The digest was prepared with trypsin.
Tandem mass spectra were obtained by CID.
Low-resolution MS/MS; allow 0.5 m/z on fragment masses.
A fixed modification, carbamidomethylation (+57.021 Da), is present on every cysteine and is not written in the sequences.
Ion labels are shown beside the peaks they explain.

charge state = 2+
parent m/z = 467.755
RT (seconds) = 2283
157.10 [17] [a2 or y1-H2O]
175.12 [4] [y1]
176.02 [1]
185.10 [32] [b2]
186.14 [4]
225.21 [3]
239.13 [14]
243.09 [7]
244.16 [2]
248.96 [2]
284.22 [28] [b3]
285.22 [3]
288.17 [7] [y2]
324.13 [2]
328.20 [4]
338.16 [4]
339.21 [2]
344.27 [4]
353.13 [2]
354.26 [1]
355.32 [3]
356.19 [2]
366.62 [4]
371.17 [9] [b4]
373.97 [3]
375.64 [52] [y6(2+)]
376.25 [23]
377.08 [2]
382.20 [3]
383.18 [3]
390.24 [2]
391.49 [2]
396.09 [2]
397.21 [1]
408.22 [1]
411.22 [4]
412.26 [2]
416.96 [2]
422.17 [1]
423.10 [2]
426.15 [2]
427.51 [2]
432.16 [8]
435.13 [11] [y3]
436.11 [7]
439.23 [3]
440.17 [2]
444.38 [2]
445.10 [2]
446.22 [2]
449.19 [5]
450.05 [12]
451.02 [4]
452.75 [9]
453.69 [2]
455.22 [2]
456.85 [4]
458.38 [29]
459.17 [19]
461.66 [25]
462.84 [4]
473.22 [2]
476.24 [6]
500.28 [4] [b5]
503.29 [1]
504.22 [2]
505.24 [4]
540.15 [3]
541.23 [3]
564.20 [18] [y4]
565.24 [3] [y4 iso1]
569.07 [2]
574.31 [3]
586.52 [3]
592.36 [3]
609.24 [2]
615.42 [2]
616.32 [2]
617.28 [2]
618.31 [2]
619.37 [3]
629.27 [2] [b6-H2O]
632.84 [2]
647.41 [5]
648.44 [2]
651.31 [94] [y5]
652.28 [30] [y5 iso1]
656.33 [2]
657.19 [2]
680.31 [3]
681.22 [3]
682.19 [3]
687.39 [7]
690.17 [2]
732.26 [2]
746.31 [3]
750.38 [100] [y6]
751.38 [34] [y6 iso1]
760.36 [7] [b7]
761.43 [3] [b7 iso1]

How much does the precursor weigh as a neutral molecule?
Result 933.495 Da; calc: (m/z − 1.00728) × 2.

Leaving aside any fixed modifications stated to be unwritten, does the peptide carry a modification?
Yes. The peptide carries the following: oxidation on M6.

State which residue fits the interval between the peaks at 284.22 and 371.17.
The distance between the peaks is 86.95, which fits the residue mass of serine (S), 87.03.

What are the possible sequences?
ALVSEM[+15.9949]LR (firm, 99%)